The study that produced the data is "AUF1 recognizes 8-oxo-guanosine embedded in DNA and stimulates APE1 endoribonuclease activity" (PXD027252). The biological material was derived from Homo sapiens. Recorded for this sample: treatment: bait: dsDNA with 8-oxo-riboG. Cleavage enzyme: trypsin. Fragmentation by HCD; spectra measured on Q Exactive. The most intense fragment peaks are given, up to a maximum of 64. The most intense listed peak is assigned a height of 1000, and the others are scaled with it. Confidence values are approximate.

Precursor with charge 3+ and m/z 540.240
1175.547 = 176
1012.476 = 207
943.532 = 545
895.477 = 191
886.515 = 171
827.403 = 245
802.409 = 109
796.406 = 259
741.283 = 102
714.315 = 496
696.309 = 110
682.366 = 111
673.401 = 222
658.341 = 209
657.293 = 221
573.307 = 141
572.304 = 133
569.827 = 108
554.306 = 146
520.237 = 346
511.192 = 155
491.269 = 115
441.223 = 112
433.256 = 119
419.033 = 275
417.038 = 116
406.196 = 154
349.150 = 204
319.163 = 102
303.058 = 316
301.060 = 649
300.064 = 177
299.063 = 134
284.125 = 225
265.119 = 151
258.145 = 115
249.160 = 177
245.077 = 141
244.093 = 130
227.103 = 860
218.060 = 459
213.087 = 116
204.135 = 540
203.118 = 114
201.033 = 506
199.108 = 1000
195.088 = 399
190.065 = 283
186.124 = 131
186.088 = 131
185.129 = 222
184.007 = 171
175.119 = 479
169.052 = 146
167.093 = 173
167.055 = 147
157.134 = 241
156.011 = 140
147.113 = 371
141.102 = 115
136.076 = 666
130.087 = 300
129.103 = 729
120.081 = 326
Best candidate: GC[Carbamidomethyl]PEYGQLGHNSDGK (99%)
Molecular formula: C66H99N21O25S
Bond coverage: 11 of 14
Protein's organism: Homo sapiens
Termini: one end was not made by the enzyme
Peak assignments:
| m/z | ion |
|---|---|
| 129.10 | y_1-H2O |
| 130.09 | y_1-NH3 |
| 136.08 | immonium Y |
| 147.11 | y_1 |
| 186.12 | y_2-H2O |
| 190.07 | a_2 |
| 195.09 | y_4-NH3++ |
| 204.14 | y_2 |
| 218.06 | b_2 |
| 319.16 | y_3 |
| 349.15 | y_7-NH3++ |
| 406.20 | y_4 |
| 520.24 | y_5 |
| 657.29 | y_6 |
| 696.31 | y_7-H2O |
| 714.32 | y_7 |
| 827.40 | y_8 |
| 1012.48 | y_10 |
| 1175.55 | y_11 |